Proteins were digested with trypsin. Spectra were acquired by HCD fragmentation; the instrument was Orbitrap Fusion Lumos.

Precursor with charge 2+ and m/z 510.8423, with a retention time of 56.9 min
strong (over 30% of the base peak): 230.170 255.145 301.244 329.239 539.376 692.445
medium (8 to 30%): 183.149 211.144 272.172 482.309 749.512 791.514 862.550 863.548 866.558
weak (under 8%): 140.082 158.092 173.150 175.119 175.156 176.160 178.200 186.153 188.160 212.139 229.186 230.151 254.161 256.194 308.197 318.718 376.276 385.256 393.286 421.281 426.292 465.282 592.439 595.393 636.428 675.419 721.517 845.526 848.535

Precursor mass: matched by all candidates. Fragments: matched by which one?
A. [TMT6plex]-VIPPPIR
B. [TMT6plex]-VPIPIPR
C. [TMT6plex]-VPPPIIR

[TMT6plex]-VPIPIPR, candidate B.

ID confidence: 99%
Fragment assignments:
158.09 y1-17
175.12 y1
183.15 int. PI-28
211.14 int. PI
230.17 intact tag
254.16 y2-18
255.15 y2-17
272.17 y2
301.24 a1
308.20 int. PIP
329.24 b1
385.26 y3
421.28 int. PIPI
426.29 b2
465.28 y4-17
482.31 y4
539.38 b3
595.39 y5
636.43 b4
675.42 y6-17
692.45 y6
721.52 a5
749.51 b5